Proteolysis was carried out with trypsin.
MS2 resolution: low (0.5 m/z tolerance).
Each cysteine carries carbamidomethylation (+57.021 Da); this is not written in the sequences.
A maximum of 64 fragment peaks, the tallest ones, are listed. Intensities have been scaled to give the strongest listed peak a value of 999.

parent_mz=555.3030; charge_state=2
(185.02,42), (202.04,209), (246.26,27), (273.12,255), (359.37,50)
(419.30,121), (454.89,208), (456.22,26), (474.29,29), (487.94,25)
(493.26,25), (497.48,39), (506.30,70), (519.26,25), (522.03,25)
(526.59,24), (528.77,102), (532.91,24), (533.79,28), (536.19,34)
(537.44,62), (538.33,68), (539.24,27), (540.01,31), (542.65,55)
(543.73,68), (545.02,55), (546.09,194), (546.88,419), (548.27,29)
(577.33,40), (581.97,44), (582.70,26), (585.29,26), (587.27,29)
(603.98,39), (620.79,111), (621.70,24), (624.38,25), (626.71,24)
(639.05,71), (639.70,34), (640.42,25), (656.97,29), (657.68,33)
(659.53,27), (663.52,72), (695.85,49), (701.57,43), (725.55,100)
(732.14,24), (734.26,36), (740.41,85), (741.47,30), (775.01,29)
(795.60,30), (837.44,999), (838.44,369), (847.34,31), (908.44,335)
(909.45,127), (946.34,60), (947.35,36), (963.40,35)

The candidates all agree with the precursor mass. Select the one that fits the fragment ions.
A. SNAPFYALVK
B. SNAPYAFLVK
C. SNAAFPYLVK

Select B (SNAPYAFLVK). Matches (b and y ions) = 10 for A, 14 for B and 10 for C.

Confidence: 99%
Assigned peaks: 185.02 (b2-NH3) | 202.04 (b2) | 246.26 (y2) | 273.12 (b3) | 359.37 (y3) | 419.30 (y7++) | 454.89 (y8++) | 506.30 (y4) | 546.09 (precursor-H2O++) | 577.33 (y5) | 587.27 (b6-NH3) | 734.26 (b7-NH3) | 740.41 (y6) | 741.47 (y6 isotope) | 837.44 (y7) | 838.44 (y7 isotope) | 847.34 (b8-NH3) | 908.44 (y8) | 909.45 (y8 isotope) | 946.34 (b9-NH3) | 947.35 (b9-NH3 isotope) | 963.40 (b9)